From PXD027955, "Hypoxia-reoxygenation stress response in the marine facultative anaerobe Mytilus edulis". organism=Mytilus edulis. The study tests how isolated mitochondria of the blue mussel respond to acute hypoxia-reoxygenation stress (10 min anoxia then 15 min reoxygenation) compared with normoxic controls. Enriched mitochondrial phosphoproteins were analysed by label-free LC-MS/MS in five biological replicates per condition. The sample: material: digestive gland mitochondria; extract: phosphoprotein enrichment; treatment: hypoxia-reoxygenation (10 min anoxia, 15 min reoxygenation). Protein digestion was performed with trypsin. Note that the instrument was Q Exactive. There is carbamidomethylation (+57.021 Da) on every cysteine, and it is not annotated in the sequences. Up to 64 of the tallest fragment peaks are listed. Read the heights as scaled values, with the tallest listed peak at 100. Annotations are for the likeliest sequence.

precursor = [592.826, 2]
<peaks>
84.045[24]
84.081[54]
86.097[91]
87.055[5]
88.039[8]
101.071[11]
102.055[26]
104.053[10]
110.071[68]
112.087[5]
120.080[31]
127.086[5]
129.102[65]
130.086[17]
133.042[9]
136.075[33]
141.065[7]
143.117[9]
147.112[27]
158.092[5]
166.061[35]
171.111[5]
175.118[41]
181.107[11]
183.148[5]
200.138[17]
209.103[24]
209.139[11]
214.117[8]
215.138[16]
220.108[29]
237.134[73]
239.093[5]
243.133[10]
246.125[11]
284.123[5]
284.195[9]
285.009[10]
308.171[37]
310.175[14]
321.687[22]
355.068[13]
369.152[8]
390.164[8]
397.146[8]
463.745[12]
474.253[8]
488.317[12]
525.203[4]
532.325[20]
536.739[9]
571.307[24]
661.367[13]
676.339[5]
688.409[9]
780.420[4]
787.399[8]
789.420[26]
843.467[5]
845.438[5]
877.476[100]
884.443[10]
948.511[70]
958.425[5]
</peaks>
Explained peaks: 175.118 y1; 488.317 y4; 780.420 y6; 877.476 y7; 948.511 y8; 237.134 b2; 308.171 b3; 158.092 y1-NH3; 209.139 a2; 181.107 internal-HA-CO; 209.103 internal-HA; 215.138 internal-LT; 390.164 internal-PYE; 84.045 imm(E-H2O); 86.097 imm(L/I); 102.055 imm(E); 110.071 imm(H); 112.087 imm(R-NH3); 136.075 imm(Y)
Peptide: VHAPYEVLTR (prob. 0.99)
Modified residues: none | Elemental formula: C54H85N15O15 | Matched intensity: 51% | Cleavages seen: 5 of 9 | Source protein: Anoctamin (MEDL_52992, A0A8S3U3Q4) | Observed mass: 1183.637 Da